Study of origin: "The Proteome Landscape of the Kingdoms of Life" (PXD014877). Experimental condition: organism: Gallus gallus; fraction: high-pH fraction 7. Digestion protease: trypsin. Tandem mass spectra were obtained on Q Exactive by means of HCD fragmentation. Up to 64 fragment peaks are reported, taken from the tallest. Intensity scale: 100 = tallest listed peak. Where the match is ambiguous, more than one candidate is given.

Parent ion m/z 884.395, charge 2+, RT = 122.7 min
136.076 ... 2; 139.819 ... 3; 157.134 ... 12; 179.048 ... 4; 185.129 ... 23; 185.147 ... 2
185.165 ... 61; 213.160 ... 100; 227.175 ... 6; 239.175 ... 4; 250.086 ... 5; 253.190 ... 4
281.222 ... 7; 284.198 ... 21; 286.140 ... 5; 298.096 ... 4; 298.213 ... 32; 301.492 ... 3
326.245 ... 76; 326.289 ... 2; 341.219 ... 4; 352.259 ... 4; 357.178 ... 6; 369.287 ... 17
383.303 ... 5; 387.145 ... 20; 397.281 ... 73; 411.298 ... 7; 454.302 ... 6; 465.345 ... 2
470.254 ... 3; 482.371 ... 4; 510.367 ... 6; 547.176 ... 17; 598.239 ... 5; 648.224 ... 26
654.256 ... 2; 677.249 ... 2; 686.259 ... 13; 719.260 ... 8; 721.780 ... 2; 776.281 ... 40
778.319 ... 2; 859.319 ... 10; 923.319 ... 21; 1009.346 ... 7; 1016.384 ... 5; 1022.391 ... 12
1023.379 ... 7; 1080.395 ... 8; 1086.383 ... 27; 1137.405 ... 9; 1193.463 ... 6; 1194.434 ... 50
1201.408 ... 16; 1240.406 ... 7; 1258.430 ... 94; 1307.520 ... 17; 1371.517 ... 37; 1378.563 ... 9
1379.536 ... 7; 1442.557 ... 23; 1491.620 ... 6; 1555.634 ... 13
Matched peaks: 136.08 = imm(Y); 157.13 = internal LA-CO; 179.05 = y(1); 185.13 = internal LA; 185.17 = a(2); 213.16 = b(2); 227.18 = internal IL; 250.09 = y(2); 286.14 = internal LGD; 298.10 = internal C[Carbamidomethyl]H; 298.21 = internal ILA; 326.25 = b(3); 357.18 = internal ALGD; 369.29 = a(4); 387.15 = y(3); 397.28 = b(4); 411.30 = internal ILAL; 482.37 = a(5); 510.37 = b(5); 547.18 = y(4); 648.22 = y(5); 677.25 = y(12)-H2O++; 686.26 = y(12)++; 719.26 = y(6); 721.78 = y(13)++; 776.28 = y(7); 778.32 = y(14)++; 859.32 = y(8)-CH4SO; 923.32 = y(8); 1086.38 = y(9); 1137.41 = y(10)-CH4SO; 1194.43 = y(11)-CH4SO; 1201.41 = y(10); 1258.43 = y(11); 1307.52 = y(12)-CH4SO; 1371.52 = y(12); 1442.56 = y(13); 1555.63 = y(14)
Candidates:
1. VILALGDYM[Oxidation]GATC[Carbamidomethyl]HAC[Carbamidomethyl] (almost certain, 99%)
Elemental formula: C74H118N20O24S3
Monoisotopic mass: 1766.7790 Da
Explained intensity: 85%
Cleavages seen: 14 of 15
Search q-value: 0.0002
Observed mass: 1766.775 Da
Cleavage: one end was not made by the enzyme